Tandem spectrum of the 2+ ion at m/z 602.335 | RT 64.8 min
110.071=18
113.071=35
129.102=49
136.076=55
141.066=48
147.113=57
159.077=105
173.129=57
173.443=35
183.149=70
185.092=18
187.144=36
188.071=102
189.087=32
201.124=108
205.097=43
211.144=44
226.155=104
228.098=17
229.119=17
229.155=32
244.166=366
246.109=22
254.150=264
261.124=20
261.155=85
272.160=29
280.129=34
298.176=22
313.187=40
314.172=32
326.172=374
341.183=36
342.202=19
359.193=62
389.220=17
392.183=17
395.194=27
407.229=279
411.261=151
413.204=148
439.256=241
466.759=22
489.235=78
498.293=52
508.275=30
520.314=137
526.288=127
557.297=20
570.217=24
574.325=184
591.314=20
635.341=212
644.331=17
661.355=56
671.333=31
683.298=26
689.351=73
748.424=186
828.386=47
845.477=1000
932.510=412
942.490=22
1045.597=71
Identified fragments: y1 at 147.113, y2 at 244.166, y3 at 407.229, y4 at 520.314, y5 at 635.341, y6 at 748.424, y7 at 845.477, y8 at 932.510, y8^2 at 466.759, y9 at 1045.597, b2 at 159.077, b3 at 272.160, b4 at 359.193, y1-H2O at 129.102, y2-H2O at 226.155, y3-H2O at 389.220, b2-H2O at 141.066, b3-H2O at 254.150, b4-H2O at 341.183, b9-H2O at 942.490, internal-LS-CO at 173.129, internal-PL-CO at 183.149, internal-SP at 185.092, internal-LS at 201.124, internal-PL at 211.144, internal-LD at 229.119, internal-YP at 261.124, internal-LSP at 298.176, internal-PLD at 326.172, internal-LDI at 342.202, internal-DIY at 392.183, internal-LSPL at 411.261, internal-SPLD at 413.204, internal-PLDI at 439.256, internal-DIYP at 489.235, imm(Y) at 136.076
Peptide candidates: {"GTLSPLDIYPK": "almost certain, 99%"}
Mods: none; Elemental formula: C56H90N12O17; Explained intensity: 79%; Backbone bonds with an ion: 9 of 10; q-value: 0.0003; Source protein: General transcription and DNA repair factor IIH helicase subunit XPD (ERCC2, P18074); Residues: 459-469; Neutral mass: 1202.655 Da; Stretches of unproven order: G1-T2

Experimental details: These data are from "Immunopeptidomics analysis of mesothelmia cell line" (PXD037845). The sample was taken from Homo sapiens. The peptides were not produced by a protease digestion step. The spectra were recorded on Orbitrap Fusion.